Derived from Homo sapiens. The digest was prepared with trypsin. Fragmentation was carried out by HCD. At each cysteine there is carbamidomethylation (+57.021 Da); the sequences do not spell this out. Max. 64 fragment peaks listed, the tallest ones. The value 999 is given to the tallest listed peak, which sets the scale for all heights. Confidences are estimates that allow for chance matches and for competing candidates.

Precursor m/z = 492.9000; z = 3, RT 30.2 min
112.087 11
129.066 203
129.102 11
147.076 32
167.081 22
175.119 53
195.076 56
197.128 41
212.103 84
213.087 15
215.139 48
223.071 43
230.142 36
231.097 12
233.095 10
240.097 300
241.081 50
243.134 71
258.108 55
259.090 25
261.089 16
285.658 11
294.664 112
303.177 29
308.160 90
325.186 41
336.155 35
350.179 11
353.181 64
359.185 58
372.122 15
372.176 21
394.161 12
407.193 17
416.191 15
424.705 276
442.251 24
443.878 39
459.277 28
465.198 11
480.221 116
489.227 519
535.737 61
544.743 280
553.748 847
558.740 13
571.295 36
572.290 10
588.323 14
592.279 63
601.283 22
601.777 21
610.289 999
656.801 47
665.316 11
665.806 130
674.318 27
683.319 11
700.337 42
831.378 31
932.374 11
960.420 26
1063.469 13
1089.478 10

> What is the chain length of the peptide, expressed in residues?
11 residues long.

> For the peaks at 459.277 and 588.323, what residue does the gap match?
The interval measures 129.046 and matches glutamate (E), residue mass 129.043.

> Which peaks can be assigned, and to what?
112.087: Imm-R-17, 175.119: y_1, 215.139: internal LE-28, 230.142: y_3(2+), 231.097: internal EE-28, 233.095: internal EM-28, 240.097: b_2-18, 241.081: b_2-17, 243.134: internal LE, 258.108: b_2, 259.090: internal EE, 261.089: internal EM, 285.658: y_4-18(2+), 294.664: y_4(2+), 303.177: y_2, 350.179: y_5-18(2+), 353.181: b_3-18, 359.185: y_5(2+), 372.176: internal LEE, 407.193: y_9(3+), 416.191: y_6-17(2+), 424.705: y_6(2+), 442.251: y_3-17, 459.277: y_3, 480.221: y_7-18(2+), 489.227: y_7(2+), 544.743: y_8-18(2+), 553.748: y_8(2+), 571.295: y_4-17, 588.323: y_4, 601.283: y_9-18(2+), 601.777: y_9-17(2+), 610.289: y_9(2+), 665.316: y_10-18(2+), 665.806: y_10-17(2+), 674.318: y_10(2+), 700.337: y_5-17, 831.378: y_6-17, 960.420: y_7-17

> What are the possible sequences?
EQLEEMEERQR, 0.90